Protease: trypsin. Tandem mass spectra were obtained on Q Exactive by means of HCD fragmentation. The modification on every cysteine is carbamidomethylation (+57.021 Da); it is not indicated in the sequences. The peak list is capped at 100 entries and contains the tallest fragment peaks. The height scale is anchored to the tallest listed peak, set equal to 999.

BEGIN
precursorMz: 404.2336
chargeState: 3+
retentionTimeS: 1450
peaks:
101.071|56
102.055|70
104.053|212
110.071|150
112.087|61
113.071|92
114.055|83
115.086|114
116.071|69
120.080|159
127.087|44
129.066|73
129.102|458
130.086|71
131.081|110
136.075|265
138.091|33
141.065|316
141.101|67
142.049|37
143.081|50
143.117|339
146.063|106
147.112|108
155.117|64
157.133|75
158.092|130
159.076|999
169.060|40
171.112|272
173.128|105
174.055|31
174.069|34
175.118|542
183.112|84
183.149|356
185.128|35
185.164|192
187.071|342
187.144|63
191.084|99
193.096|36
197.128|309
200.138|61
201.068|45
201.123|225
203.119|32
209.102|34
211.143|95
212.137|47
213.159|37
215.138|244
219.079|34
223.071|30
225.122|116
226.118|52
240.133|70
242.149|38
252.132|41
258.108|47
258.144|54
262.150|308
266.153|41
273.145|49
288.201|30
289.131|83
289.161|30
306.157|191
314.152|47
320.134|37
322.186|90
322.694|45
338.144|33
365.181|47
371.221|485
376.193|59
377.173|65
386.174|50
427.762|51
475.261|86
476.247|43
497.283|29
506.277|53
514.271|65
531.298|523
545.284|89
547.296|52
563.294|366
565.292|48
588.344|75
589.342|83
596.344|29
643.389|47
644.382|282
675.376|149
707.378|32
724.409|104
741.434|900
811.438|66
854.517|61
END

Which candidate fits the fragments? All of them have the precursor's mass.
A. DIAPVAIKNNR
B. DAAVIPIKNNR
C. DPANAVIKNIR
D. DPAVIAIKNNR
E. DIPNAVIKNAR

Answer: B

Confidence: secure, 99%
Assigned peaks:
112.087	R-NH3 immonium
158.092	y1-NH3
159.076	a2
169.060	b2-H2O
175.118	y1
187.071	b2
242.149	int(AAV)
258.108	b3
266.153	y4²⁺
289.161	y2
322.694	y5²⁺
371.221	y6²⁺
386.174	y3-NH3
427.762	y7²⁺
514.271	y4-NH3
531.298	y4
644.382	y5
724.409	y6-NH3
741.434	y6
854.517	y7